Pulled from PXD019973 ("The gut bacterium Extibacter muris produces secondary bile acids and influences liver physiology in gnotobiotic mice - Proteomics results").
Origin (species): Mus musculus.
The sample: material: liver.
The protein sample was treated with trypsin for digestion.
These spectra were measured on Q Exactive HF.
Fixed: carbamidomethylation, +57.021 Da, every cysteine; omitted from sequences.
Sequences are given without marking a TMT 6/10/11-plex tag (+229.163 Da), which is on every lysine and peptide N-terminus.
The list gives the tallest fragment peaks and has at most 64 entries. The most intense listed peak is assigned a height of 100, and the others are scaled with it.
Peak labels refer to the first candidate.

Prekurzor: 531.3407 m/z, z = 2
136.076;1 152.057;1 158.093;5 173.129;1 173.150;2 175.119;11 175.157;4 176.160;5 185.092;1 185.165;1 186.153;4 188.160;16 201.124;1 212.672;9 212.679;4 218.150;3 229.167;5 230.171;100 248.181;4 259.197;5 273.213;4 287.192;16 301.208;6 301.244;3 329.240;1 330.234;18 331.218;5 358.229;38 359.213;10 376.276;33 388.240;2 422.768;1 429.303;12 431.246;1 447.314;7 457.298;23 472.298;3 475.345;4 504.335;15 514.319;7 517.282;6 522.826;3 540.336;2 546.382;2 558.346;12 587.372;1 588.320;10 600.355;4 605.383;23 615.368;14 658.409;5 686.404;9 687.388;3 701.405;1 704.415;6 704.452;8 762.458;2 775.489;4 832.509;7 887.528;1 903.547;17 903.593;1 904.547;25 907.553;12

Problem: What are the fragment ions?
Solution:
376.276 y1 +K
447.314 y2 +A
504.335 y3 +G
605.383 y4 +T
704.452 y5 +V
775.489 y6 +A
287.192 b1 +G
358.229 b2 +A
457.298 b3 +V
558.346 b4 +T
615.368 b5 +G
686.404 b6 +A
587.372 y4-H2O
540.336 b4-H2O
259.197 a1
330.234 a2
429.303 a3
658.409 a6
522.826 precursor-NH3++
173.129 int. VT-CO
201.124 int. VT
230.171 whole tag

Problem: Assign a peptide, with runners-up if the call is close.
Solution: GAVTGAK, near certain

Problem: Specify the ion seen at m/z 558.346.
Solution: m/z 558.346 represents b4, namely the first 4 residues (GAVT), charge 1+.

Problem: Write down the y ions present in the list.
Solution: y1, y2, y3, y4, y5 and y6.